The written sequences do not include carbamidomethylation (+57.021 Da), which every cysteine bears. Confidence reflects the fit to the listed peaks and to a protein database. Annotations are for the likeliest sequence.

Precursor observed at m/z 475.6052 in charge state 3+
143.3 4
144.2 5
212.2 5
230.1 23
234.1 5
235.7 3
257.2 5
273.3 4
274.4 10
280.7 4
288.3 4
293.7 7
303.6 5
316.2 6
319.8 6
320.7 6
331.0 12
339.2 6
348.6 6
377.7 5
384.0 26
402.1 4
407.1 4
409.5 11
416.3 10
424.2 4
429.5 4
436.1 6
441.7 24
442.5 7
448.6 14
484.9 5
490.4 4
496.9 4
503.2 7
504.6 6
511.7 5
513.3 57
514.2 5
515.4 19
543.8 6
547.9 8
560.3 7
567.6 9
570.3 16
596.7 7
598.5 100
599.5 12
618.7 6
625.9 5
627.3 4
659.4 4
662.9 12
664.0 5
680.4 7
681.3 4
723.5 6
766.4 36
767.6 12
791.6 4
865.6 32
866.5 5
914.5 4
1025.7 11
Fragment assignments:
598.5 → y(11)++
513.3 → y(9)++
766.4 → y(7)
865.6 → y(8)
384.0 → y(7)++
230.1 → b(2)
515.4 → y(4)
570.3 → y(10)++
1025.7 → y(9)
416.3 → y(3)
560.3 → b(5)
212.2 → b(2)-H2O
866.5 → y(8) M+1
625.9 → b(12)++
280.7 → b(5)++
659.4 → b(6)
288.3 → y(2)
Likeliest peptide: TKGLCVAT(-h2o)PVQLR, probability 90%
Precursor error: -2.2 ppm
Explained intensity: 54%
Backbone bonds with an ion: 9 of 12
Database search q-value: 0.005
Measured neutral mass: 1423.794 Da

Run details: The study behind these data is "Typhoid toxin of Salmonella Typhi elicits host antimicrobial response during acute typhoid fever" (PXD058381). Species of origin: Homo sapiens. The sample: material: blood plasma, immunodepleted of 14 abundant proteins. The enzyme used for digestion was trypsin. Instrument: LTQ Orbitrap Elite; fragmentation: CID. Fragment masses are of low resolution, good to about 0.5 m/z.